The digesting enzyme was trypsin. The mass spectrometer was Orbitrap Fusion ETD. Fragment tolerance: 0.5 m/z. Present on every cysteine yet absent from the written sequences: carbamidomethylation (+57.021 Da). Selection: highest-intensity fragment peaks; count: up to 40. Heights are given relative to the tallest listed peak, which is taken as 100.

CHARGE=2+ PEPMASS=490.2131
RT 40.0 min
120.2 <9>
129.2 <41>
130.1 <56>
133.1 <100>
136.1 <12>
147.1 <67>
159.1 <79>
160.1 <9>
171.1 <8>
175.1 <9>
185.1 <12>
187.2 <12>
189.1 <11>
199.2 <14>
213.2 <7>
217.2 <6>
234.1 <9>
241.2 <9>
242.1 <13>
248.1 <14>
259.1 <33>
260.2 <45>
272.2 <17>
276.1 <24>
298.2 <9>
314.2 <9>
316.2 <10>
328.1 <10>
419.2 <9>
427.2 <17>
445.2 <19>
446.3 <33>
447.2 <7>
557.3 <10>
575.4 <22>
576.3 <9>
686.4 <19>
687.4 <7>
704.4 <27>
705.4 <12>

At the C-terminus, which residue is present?
Lysine, K.

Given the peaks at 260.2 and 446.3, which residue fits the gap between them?
Gap 186.1: tryptophan (W), residue mass 186.1.

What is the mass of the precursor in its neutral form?
Subtract 1.00728 from the m/z and multiply the result by 2: 978.412 Da.

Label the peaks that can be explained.
Imm-W = 159.1, y1 = 147.1, y1-NH3 = 130.1, y2 = 260.2, y1-H2O = 129.2, y3 = 446.3, y5 = 704.4, b2 = 276.1, y4 = 575.4, a2 = 248.1, y2-H2O = 242.1, y5 iso1 = 705.4, y4-H2O = 557.3, y4 iso1 = 576.3, y3 iso1 = 447.2

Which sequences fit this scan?
DCEEWLK
Est. probability: 0.99

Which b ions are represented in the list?
b2.

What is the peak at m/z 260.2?
The peak at m/z 260.2 belongs to y2, i.e. the last 2 residues (LK), charge 1+.